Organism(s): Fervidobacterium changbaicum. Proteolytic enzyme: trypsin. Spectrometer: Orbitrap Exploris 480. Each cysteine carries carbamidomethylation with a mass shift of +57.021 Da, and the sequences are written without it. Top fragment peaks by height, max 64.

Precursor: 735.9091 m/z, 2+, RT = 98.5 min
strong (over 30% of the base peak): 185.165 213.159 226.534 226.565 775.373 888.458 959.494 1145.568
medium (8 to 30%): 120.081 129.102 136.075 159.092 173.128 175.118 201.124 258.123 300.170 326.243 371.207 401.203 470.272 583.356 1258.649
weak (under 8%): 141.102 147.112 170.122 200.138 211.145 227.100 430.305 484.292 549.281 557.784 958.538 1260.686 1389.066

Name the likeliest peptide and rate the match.
VIIWAIPEWSTR
ID confidence: 99%

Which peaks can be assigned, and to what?
159.09: imm(W), 175.12: y1+, 185.17: a2+, 211.15: internal IP, 213.16: b2+, 227.10: internal PE, 258.12: internal WA, 300.17: internal IW, 326.24: b3+, 371.21: internal IWA, 484.29: internal IIWA, 549.28: y4+, 583.36: b5+, 775.37: y6+, 888.46: y7+, 959.49: y8+, 1145.57: y9+, 1258.65: y10+

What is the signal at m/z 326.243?
The peak at m/z 326.243 belongs to b3+, i.e. the first 3 residues (VII), charge 1+.